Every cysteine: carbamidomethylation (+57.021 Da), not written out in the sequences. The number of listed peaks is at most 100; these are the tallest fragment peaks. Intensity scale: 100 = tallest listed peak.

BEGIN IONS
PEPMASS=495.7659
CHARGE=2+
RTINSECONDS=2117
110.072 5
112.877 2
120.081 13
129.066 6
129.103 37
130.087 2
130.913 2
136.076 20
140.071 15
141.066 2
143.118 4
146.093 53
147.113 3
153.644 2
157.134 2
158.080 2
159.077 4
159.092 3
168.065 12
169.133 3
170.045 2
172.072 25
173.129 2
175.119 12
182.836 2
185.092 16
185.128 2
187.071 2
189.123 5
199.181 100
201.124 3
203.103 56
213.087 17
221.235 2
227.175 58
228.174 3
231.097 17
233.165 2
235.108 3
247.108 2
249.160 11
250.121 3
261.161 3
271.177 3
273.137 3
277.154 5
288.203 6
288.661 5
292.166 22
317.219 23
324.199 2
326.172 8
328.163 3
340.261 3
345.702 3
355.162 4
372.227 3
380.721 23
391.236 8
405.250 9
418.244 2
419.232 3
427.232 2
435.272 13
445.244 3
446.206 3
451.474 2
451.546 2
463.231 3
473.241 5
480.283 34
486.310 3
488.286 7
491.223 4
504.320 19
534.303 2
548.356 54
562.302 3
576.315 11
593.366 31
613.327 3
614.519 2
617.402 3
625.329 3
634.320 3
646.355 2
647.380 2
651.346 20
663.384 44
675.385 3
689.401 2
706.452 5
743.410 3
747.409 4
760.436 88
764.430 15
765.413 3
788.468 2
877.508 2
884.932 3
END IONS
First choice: TEPDLFIR, firm
Modified residues: none
Calculated mass: 989.5182 Da
Error: -1.0 ppm
Bond coverage: 7 of 7
Peptide ends: one end was not made by the enzyme
Stretches of unproven order: none
Peak annotations:
- 120.081: F immonium
- 175.119: y1
- 203.103: a2
- 213.087: b2-H2O
- 231.097: b2
- 271.177: y2-NH3
- 288.203: y2
- 326.172: int PDL
- 380.721: y6^2
- 418.244: y3-NH3
- 435.272: y3
- 445.244: y7^2
- 473.241: int PDLF
- 548.356: y4
- 646.355: y5-NH3
- 663.384: y5
- 743.410: y6-NH3
- 760.436: y6

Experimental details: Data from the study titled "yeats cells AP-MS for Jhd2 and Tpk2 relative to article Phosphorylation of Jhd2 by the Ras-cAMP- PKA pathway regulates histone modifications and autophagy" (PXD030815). Source organism: Saccharomyces cerevisiae. Yeast grown in YPD to OD600 1.0; bead-beater lysis; anti-FLAG or IgG bead pull-down of tagged bait; on-bead reduction, alkylation, trypsin digestion; C18 desalting; nanoLC (PepMap C18, 70 min gradient) on Q Exactive HF, DDA; Proteome Discoverer search with phosphosites. The sample: material: affinity-purified protein complexes from cell lysate; medium: YPD rich medium; time: grown to OD600 1.0; extract: anti-FLAG or IgG bead affinity purification, on-bead trypsin digest. The protease used was trypsin. These are HCD spectra acquired on Q Exactive HF.